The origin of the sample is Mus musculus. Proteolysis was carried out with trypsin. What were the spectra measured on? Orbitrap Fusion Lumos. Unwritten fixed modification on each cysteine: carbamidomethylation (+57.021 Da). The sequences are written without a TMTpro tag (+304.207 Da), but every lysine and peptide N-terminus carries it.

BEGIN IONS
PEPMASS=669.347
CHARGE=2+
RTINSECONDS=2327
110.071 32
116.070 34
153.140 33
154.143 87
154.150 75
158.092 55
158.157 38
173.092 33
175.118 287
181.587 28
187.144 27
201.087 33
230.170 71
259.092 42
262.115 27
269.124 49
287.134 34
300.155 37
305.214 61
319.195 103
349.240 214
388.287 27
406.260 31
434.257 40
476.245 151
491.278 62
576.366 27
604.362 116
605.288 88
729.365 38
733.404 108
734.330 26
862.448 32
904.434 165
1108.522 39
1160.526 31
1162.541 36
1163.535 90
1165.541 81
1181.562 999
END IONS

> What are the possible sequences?
- EGIEETAER	secure, 99%

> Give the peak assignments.
y1: 175.118
y4: 476.245
y5: 605.288
y6: 734.330
y8: 904.434
b1: 434.257
b2: 491.278
b3: 604.362
b4: 733.404
b5: 862.448
y1-NH3: 158.092
y2-NH3: 287.134
a1: 406.260
a3: 576.366
internal GIE: 300.155
cleaved tag: 305.214

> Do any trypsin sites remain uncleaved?
There are none.

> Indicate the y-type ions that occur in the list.
y1, y4, y5, y6 and y8.

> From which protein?
S1 RNA-binding domain-containing protein 1 (Srbd1, Q497V5), residues 853 to 861.

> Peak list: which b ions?
b1, b2, b3, b4 and b5.